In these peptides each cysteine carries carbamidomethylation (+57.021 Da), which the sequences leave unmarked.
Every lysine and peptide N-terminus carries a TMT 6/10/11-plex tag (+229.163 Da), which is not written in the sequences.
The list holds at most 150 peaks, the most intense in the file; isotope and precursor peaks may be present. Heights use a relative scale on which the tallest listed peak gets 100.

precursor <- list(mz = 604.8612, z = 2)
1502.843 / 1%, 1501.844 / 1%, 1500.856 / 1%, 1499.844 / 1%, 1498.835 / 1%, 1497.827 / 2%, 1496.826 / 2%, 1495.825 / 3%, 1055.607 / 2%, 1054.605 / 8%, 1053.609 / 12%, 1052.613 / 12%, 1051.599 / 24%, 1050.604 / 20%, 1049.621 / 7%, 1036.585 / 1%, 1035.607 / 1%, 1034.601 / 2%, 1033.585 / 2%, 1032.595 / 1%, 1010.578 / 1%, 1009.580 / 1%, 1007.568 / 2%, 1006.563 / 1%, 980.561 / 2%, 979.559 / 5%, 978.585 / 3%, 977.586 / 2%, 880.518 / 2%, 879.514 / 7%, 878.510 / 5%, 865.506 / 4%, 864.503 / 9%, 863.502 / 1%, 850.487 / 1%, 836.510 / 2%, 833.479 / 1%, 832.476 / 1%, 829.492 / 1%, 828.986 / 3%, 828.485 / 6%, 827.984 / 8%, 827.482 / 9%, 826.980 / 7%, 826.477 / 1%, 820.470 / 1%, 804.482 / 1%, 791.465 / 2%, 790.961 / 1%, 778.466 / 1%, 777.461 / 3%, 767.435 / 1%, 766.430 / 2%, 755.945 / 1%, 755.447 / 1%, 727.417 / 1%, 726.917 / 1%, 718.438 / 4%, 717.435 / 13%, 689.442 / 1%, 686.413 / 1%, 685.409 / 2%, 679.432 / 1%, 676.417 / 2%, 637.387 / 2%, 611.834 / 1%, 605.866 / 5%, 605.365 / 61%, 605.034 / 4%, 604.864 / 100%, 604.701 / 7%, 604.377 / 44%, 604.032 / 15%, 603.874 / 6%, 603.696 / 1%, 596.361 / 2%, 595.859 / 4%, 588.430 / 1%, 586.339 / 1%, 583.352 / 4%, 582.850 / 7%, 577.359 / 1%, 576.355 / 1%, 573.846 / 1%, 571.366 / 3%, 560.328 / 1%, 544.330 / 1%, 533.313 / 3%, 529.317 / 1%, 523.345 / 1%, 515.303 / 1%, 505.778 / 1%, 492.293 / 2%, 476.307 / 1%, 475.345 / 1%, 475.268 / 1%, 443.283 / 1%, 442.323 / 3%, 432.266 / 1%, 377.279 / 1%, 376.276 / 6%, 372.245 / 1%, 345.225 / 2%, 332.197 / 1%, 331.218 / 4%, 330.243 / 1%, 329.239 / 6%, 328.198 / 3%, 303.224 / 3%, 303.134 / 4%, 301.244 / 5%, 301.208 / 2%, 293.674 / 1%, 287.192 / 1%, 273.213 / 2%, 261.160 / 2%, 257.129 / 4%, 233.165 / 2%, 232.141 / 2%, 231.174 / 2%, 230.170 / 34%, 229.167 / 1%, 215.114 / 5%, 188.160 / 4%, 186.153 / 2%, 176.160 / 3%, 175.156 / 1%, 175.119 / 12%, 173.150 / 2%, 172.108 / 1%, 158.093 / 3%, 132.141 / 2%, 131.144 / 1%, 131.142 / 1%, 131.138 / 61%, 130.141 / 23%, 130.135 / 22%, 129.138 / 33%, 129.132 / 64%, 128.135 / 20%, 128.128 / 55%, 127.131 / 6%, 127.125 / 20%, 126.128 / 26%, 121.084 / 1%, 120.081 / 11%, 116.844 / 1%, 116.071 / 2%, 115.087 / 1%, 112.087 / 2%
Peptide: TTTALFLGR
Reliability: confident, 99%
Formula: C52[13C]4H94N13[15N]O15 | Calculated mass: 1207.7128 Da | Mass error: -4.1 ppm | Matched intensity: 66% | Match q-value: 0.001 | Source protein: Maintenance of carboxysome distribution protein A (mcdA, Q8GJM5) | Species: Synechococcus elongatus | Measured neutral mass: 1207.708 Da | Residues the ladder does not order: A4-L5
Interpreted peaks:
p^2: 604.864
reporter ion: 129.132
p^2 isotope: 605.365
reporter ion: 131.138
reporter ion: 128.128
tag ion: 230.170
reporter ion: 129.138
reporter ion: 126.128
reporter ion: 130.141
reporter ion: 130.135
reporter ion: 127.125
reporter ion: 128.135
b(5): 717.435
y(1): 175.119
imm(F): 120.081
b(6): 864.503
reporter ion: 127.131
y(8): 878.510
p^2 2nd isotope: 605.866
y(2)-NH3: 215.114
p-H2O^2: 595.859
b(5) isotope: 718.438
b(1): 331.218
b(6) isotope: 865.506
y(3)-NH3: 328.198
y(7): 777.461
y(1)-NH3: 158.093
b(3): 533.313
a(1): 303.224
p-H2O^2 isotope: 596.361
b(8): 1034.601
y(2): 232.141
y(6): 676.417
b(7): 977.586
imm(R-NH3): 112.087
reporter ion isotope: 132.141
tag ion isotope: 231.174
y(4): 492.293
y(3): 345.225
a(6): 836.510
b(8) isotope: 1035.607
b(2): 432.266
y(7) isotope: 778.466
a(5): 689.442
y(4)-NH3: 475.268
reporter ion: 131.144
b(3)-H2O: 515.303
reporter ion: 131.142
imm(F) isotope: 121.084
internal ALF: 332.197
b(4)-H2O: 586.339

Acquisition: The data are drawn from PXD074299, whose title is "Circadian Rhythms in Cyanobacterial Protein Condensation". The sample analysed here came from Synechococcus elongatus PCC 7942 = FACHB-805. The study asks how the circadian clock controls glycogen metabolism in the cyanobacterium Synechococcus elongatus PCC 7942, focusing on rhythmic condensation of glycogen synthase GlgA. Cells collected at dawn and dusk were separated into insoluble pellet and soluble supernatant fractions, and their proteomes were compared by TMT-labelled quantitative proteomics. Pellet and supernatant proteins chloroform-methanol extracted, trypsin digested, TMT labelled and fractionated; nano C18 Reprosil column, 180 min ACN gradient, Orbitrap Fusion Lumos DDA top20 HCD. Conditions of this sample: strain: PCC 7942; time: dusk; extract: soluble supernatant fraction. The protease here was trypsin. Mass spectrometer Orbitrap Fusion Lumos, fragmentation HCD.